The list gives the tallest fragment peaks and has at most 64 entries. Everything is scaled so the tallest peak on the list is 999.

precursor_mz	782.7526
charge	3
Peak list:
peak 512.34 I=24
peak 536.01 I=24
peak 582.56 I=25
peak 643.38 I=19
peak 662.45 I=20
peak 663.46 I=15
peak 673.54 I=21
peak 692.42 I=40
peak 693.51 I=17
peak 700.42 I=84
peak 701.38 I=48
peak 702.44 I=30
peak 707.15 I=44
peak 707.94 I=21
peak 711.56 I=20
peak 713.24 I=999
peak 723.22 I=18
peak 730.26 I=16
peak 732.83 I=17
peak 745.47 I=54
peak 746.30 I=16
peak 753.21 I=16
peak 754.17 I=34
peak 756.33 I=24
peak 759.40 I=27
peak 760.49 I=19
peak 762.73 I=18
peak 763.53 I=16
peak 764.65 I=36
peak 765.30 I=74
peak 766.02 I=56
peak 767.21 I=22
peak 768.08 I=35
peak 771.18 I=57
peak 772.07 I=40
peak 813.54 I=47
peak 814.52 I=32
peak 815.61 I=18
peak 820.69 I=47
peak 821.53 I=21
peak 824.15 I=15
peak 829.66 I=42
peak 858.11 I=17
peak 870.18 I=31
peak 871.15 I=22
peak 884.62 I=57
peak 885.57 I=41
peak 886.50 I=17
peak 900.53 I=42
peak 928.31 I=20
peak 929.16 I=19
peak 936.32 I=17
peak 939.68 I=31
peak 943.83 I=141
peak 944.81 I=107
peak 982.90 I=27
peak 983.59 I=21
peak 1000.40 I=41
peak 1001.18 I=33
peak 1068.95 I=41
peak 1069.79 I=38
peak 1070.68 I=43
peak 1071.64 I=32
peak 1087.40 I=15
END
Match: LPHIFVVENNLWAIGMSHLR
P(correct): 99%
Mods: none; Share of listed intensity explained: 20%; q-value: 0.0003; Source protein: Pyruvate dehydrogenase E1 component subunit alpha (CHLRE_02g099850v5, A0A2K3E272); Protein positions: 278-297; Taxon: Chlamydomonas reinhardtii
Fragment assignments:
- y16 2+, 943.83
- y6, 700.42
- y8, 884.62
- y6 iso1, 701.38
- y7, 813.54
- y14 2+, 820.69
- y9, 1070.68
- y8 iso1, 885.57
- y9 iso1, 1071.64
- y7 iso1, 814.52
- y15 2+, 870.18
- y4, 512.34

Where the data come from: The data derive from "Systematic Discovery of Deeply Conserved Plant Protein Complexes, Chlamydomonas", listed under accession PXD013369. The sample material stems from Chlamydomonas reinhardtii. The peptides result from digestion with trypsin. MS2 resolution: low (0.5 m/z tolerance).